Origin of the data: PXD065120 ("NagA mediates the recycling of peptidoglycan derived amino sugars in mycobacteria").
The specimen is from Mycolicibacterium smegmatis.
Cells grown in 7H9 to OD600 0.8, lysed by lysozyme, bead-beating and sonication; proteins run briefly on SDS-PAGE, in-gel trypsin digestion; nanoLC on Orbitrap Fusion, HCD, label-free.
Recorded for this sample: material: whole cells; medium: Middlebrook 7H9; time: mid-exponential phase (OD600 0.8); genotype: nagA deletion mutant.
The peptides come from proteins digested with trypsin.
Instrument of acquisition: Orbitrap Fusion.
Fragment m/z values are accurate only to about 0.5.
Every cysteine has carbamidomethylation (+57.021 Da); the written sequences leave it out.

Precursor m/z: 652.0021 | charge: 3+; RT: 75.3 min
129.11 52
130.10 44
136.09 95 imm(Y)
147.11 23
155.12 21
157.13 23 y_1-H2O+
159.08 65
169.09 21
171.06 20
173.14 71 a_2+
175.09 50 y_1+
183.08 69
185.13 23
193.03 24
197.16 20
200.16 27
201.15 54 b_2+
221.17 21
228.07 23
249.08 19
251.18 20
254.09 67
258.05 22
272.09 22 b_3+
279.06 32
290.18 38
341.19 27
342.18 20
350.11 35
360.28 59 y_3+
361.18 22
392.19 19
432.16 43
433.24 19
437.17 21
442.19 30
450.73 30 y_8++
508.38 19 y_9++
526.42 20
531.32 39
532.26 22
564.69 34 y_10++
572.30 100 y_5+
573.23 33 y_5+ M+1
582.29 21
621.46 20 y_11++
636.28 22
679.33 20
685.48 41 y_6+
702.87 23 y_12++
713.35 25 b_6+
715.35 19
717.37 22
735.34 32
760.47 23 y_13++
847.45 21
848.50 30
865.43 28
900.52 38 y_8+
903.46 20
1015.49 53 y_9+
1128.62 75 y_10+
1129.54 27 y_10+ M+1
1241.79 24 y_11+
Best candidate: ISAYDYILDSQIPDKGR (confidence 0.99)
PTMs: none; Elemental formula: C87H136N22O29; Calculated mass: 1952.9844 Da; Mass error: +0.1 ppm; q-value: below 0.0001; Species: Mycolicibacterium smegmatis; Neutral mass: 1952.984 Da